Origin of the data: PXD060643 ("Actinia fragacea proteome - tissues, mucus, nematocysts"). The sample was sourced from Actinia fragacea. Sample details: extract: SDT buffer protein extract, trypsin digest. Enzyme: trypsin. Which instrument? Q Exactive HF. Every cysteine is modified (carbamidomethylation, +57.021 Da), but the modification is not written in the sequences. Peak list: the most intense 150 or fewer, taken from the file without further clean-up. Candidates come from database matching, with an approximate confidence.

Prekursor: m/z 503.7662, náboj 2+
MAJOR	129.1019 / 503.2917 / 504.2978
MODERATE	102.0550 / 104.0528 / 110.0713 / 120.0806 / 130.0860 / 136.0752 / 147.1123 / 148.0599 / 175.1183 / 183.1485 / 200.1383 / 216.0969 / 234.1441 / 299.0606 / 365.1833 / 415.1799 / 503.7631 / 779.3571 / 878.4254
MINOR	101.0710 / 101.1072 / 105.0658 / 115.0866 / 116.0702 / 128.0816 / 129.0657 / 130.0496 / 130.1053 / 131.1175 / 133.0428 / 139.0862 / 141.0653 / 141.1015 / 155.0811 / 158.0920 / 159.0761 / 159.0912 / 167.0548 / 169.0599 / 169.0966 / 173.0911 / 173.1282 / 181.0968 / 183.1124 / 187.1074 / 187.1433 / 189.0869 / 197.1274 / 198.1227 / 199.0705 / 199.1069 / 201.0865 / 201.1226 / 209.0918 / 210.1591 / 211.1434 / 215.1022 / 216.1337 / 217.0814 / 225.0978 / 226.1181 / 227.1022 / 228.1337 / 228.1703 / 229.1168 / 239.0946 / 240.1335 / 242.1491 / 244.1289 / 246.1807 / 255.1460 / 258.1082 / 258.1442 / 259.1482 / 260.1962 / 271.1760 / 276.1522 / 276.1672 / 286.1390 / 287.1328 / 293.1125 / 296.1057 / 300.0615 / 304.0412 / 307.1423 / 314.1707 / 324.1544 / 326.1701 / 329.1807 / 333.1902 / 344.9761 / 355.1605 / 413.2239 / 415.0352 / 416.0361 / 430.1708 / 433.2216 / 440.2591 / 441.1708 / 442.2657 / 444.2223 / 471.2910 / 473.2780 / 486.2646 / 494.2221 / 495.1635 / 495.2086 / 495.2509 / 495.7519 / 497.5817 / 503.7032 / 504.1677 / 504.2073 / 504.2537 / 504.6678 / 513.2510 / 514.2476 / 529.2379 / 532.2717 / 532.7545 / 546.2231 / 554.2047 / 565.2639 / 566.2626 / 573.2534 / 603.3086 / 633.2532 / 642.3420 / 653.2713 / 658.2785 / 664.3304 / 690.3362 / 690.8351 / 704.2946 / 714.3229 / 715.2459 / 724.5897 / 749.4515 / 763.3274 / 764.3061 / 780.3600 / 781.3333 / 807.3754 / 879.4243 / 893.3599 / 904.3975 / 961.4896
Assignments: 101.1072 a(1), 102.0550 imm E, 104.0528 imm M, 129.1019 y(1)-18, 130.0860 y(1)-17, 130.1053 y(1)-18 13C, 147.1123 y(1), 210.1591 b(2)-18, 211.1434 b(2)-17, 216.1337 y(2)-18, 228.1703 b(2), 234.1441 y(2), 286.1390 internal-DVA, 314.1707 internal-VDV, 324.1544 y(6)-17^2, 326.1701 b(3)-17, 365.1833 y(3), 415.1799 internal-DVAE, 442.2657 b(4), 494.2221 y(4), 495.2509 precursor-17^2, 495.7519 precursor-17^2 13C, 503.7631 precursor^2, 565.2639 y(5), 566.2626 y(5) 13C, 642.3420 b(6), 664.3304 y(6), 779.3571 y(7), 780.3600 y(7) 13C, 878.4254 y(8), 879.4243 y(8) 13C
Top candidate: KVDVAEMSK - confident, 99%
Precursor error: +1.4 ppm
Bond coverage: 8 of 8
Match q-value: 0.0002
Protein match: Glutamic acid-rich protein-like (LOC116308865, A0A6P8J654)
Protein positions: 76-84